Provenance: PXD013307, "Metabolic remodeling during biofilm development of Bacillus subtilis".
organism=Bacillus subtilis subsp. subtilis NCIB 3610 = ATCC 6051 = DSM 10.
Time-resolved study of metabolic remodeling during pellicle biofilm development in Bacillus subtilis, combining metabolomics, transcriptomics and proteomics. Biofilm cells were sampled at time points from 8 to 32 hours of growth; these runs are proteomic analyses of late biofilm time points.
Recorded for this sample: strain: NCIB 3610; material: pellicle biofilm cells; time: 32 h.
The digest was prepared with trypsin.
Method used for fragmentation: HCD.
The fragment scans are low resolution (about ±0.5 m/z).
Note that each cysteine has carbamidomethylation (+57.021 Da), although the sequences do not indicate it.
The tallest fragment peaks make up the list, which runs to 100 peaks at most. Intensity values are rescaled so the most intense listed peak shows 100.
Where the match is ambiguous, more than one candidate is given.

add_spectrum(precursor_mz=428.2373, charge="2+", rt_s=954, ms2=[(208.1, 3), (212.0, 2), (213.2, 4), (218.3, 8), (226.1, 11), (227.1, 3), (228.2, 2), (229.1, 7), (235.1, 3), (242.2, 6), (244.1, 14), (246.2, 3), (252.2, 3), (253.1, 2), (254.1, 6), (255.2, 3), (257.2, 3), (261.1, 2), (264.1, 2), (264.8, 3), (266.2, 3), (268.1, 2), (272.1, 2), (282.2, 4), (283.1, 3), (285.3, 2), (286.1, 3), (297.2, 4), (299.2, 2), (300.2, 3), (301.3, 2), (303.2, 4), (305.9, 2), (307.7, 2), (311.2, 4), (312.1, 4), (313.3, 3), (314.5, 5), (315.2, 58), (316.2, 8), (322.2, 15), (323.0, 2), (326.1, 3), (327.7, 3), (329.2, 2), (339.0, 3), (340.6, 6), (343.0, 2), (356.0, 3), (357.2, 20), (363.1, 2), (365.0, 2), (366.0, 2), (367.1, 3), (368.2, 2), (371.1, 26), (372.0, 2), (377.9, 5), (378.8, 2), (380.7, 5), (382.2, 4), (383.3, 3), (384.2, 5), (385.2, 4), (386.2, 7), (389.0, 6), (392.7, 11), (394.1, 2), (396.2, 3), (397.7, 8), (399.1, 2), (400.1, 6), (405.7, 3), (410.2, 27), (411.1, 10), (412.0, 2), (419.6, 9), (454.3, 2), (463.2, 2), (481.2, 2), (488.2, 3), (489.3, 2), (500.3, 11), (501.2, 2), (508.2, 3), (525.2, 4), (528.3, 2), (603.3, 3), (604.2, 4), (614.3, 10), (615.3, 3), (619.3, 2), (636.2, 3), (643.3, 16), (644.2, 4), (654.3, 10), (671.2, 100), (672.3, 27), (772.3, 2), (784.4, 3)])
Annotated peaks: y3 at 315.2, y5 at 500.3, y6 at 614.3, y7 at 671.2, y8 at 784.4, y8(2+) at 392.7, b3 at 242.2, y3-H2O at 297.2, y7-NH3 at 654.3, b5-NH3 at 396.2, y5 M+1 at 501.2, y6 M+1 at 615.3, y7 M+1 at 672.3
Proposed peptides:
- ALGNGQPAK	good, 95%
Chemical formula: C36H62N12O12 | Precursor error: -1.1 ppm | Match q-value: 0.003 | Protein: Prespore-specific transcriptional regulator RsfA (rsfA, P39650) | Protein's organism: Bacillus subtilis | Precursor neutral mass: 854.460 Da | Residues whose order the peaks leave open: G5-Q6, P7-K9